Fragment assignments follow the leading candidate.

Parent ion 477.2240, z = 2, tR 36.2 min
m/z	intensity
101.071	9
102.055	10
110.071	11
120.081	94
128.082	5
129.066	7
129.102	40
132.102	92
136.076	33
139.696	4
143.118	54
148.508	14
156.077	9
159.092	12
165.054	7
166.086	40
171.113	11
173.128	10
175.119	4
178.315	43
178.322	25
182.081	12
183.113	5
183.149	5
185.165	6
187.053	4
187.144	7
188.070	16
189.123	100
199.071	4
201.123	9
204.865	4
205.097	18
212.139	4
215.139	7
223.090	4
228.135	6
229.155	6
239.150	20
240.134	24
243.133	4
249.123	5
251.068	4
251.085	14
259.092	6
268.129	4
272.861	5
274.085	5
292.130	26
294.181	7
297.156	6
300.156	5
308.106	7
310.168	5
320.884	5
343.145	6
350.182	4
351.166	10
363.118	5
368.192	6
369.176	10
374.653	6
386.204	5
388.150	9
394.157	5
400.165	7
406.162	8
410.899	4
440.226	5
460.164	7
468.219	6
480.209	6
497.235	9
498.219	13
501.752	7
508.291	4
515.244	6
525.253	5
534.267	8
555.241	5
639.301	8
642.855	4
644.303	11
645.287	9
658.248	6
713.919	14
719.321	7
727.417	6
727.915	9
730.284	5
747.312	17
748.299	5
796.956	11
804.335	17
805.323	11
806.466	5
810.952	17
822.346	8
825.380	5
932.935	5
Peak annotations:
132.102: y_1+ +L
189.123: y_2+ +G
292.130: y_3+ +C
825.380: y_7+
386.204: b_3+ +QKE
515.244: b_4+ +E
822.346: b_7+ +FCG
171.113: y_2-H2O+
239.150: b_2-H2O+
240.134: b_2-NH3+
368.192: b_3-H2O+
369.176: b_3-NH3+
497.235: b_4-H2O+
498.219: b_4-NH3+
249.123: b_4-H2O++
644.303: b_5-H2O+
645.287: b_5-NH3+
747.312: b_6-H2O+
748.299: b_6-NH3+
374.653: b_6-NH3++
804.335: b_7-H2O+
805.323: b_7-NH3+
101.071: a_1+
468.219: precursor-H2O++
223.090: internal FC-CO
251.085: internal FC
259.092: internal EE
308.106: internal FCG
388.150: internal EEF-H2O
406.162: internal EEF
102.055: Imm-E
120.081: Imm-F
Ranked matches: {"QKEEFCGL": "99%"}
Mods: none
Theoretical neutral mass: 952.4324 Da
Backbone bonds with an ion: 6 of 7
From protein: IgGFc-binding protein (FCGBP, Q9Y6R7)
Stretches of unproven order: K2-E3

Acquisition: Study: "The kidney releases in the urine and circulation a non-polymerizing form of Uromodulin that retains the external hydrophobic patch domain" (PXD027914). The origin of the sample is Homo sapiens. Experimental condition: method: Orbitrap Fusion Lumos, chymotrypsin digest, EThcD. Proteolytic enzyme: chymotrypsin. The experiment used HCD for fragmentation.